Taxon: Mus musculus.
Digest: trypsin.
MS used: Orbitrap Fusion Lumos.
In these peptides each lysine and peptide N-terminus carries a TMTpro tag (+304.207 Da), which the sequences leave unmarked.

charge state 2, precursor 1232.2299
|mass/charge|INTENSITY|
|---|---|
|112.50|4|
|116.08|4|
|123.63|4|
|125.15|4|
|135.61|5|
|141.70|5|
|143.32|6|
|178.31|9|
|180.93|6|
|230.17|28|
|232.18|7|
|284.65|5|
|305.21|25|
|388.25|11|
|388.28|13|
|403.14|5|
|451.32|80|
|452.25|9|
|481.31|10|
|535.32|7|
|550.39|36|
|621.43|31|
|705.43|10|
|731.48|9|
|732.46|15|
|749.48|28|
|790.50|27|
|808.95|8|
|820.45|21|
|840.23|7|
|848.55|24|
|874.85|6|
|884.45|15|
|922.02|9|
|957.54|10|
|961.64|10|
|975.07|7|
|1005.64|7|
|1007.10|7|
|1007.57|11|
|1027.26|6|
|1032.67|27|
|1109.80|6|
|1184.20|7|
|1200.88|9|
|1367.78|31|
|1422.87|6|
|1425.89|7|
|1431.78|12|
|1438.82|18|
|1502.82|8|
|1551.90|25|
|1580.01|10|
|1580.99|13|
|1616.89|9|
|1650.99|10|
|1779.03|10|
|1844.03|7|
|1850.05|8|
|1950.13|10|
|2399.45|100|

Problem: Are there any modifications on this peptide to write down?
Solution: Reportable modification: yes; oxidation on M1.

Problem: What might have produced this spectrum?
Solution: M[Oxidation]FGIDKDAIVQAVK
Reliability: 0.99

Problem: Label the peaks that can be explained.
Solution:
* 305.21 = whole tag
* 451.32 = y1
* 452.25 = b1
* 535.32 = b2-CH4SO
* 550.39 = y2
* 621.43 = y3
* 705.43 = b4-CH4SO
* 731.48 = y4-H2O
* 732.46 = y4-NH3
* 749.48 = y4
* 790.50 = y9++
* 820.45 = b5-CH4SO
* 848.55 = y5
* 884.45 = b5
* 922.02 = b11++
* 957.54 = b12++
* 961.64 = y6
* 1032.67 = y7
* 1367.78 = b7-CH4SO
* 1431.78 = b7
* 1438.82 = b8-CH4SO
* 1502.82 = b8
* 1551.90 = b9-CH4SO
* 1580.01 = y9
* 1779.03 = b11-CH4SO
* 1850.05 = b12-CH4SO

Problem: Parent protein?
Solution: Transketolase (Tkt, P40142), residues 604 to 617.

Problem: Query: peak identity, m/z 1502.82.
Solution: Assignment for m/z 1502.82: b8, i.e. the first 8 residues (MFGIDKDA), charge 1+.

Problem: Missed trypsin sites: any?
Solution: After K6; 1 in total.